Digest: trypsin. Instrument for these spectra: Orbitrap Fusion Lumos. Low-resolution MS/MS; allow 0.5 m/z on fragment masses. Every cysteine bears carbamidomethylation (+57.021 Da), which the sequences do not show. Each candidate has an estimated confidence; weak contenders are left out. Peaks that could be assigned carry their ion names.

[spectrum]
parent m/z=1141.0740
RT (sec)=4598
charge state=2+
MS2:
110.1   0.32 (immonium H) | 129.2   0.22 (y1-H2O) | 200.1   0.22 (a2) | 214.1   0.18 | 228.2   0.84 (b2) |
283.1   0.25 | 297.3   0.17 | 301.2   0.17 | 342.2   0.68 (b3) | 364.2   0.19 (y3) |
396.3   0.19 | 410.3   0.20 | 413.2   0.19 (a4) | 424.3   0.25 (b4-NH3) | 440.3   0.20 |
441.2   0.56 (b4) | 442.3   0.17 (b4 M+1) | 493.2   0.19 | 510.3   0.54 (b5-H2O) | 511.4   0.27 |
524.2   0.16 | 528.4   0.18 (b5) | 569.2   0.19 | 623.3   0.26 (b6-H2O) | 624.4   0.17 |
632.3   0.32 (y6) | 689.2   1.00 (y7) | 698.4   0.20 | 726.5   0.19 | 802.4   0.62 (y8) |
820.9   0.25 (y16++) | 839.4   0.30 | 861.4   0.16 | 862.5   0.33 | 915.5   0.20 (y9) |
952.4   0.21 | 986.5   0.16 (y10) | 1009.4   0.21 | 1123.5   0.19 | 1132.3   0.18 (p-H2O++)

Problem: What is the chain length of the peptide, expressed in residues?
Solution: 22 residues.

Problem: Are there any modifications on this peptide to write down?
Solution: Modifications to report: none.

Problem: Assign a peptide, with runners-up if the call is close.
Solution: NLNVSIPDGHFTAIIGPNGCGK - 0.99

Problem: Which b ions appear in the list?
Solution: b2, b3, b4 and b5.

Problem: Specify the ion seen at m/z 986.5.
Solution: Identity of m/z 986.5: y10 - the last 10 residues (AIIGPNGCGK), charge 1+.